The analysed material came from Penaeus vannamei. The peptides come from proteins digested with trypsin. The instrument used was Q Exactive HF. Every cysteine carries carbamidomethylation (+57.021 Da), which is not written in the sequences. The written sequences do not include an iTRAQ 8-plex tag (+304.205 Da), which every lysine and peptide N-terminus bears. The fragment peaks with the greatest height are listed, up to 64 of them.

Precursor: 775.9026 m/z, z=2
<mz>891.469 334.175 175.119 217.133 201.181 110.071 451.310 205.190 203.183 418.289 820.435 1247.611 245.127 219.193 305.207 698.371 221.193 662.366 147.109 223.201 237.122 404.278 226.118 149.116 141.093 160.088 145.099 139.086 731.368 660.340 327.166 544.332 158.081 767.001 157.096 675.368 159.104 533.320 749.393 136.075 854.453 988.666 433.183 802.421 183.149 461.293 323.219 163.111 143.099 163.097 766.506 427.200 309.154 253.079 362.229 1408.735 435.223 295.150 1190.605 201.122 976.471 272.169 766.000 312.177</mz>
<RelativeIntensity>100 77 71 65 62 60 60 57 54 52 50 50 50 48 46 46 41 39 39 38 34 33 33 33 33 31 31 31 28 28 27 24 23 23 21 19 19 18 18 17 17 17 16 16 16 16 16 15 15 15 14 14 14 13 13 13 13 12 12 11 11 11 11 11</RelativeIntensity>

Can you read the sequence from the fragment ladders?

The precursor sits at m/z 775.9026 with charge 2+, so the neutral mass is 1549.791 Da.

Beginning at water plus a proton (19.018), read the y ions from the C-terminus:
y2 237.122: +218.104 = tentatively A + F, order unknown
y3 334.175: +97.053 = P
y4 435.223: +101.048 = T
y6 660.340: +225.117 = tentatively P + Q, order unknown
y7 731.368: +71.028 = A
y8 802.421: +71.053 = A
Spacing between the final y ion and MH+: 748.38 = residues not identified by this step

From the N-terminus, the b series, with one proton (1.007) as its origin:
b1 404.278: +403.271 = V with the terminal +304.21
b2 533.320: +129.042 = E
b3 662.366: +129.046 = E
b4 749.393: +87.027 = S
b5 820.435: +71.042 = A
b6 891.469: +71.034 = A

Result: VEESAA{225.117}TP{218.104}, incomplete where a mass is shown.

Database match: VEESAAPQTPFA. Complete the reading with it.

- PQ: calculated 225.111, observed 225.117
- FA: calculated 218.106, observed 218.104
Whole peptide: calculated 1549.793 Da, measured 1549.791.

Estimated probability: 99%
Peaks accounted for: 237.122: y(2); 309.154: internal PQT-H2O; 327.166: internal PQT; 334.175: y(3); 404.278: b(1); 435.223: y(4); 533.320: b(2); 660.340: y(6); 662.366: b(3); 731.368: y(7); 749.393: b(4); 802.421: y(8); 820.435: b(5); 891.469: b(6)